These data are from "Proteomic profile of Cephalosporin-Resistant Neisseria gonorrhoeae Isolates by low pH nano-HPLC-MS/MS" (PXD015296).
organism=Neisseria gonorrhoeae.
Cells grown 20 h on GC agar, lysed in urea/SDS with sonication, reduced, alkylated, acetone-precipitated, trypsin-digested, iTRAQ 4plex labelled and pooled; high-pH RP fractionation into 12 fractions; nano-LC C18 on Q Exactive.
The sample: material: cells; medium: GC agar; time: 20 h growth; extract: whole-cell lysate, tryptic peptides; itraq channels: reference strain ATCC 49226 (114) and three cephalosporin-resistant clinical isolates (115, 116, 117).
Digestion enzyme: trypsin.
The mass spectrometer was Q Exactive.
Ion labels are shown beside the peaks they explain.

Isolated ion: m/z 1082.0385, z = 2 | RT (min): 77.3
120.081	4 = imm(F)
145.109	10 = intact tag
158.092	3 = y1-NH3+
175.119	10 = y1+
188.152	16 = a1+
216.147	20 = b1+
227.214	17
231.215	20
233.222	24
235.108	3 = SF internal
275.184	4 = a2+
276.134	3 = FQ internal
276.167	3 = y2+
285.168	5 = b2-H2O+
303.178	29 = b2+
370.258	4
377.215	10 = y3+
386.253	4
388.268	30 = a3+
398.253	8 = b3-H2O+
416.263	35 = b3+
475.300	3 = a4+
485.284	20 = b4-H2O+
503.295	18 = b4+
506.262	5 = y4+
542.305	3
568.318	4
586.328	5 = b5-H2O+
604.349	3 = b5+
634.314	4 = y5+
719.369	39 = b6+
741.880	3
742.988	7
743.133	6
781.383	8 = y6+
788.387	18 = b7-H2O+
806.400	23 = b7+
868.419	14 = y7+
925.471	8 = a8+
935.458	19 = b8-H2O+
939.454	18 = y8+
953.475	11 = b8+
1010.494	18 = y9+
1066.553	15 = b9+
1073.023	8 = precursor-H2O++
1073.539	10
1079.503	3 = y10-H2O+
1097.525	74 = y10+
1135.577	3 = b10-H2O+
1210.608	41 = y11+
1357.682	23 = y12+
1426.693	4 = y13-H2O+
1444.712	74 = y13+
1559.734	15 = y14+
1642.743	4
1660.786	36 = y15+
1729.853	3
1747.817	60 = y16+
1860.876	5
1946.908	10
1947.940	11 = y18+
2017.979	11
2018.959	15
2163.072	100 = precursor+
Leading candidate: [iTRAQ4plex]-ASLSTDSFISAASFQETTR
Est. probability: 0.99
Formula: C90[13C]3H147N24[15N]O34
Monoisotopic mass: 2162.0613 Da
Error: +0.5 ppm
Intensity explained: 86%
Bonds covered: 18 of 18
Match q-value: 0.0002
Protein match: DNA-directed RNA polymerase subunit beta' (rpoC, Q5F5R6)
Organism: Neisseria gonorrhoeae
Precursor neutral mass: 2162.062 Da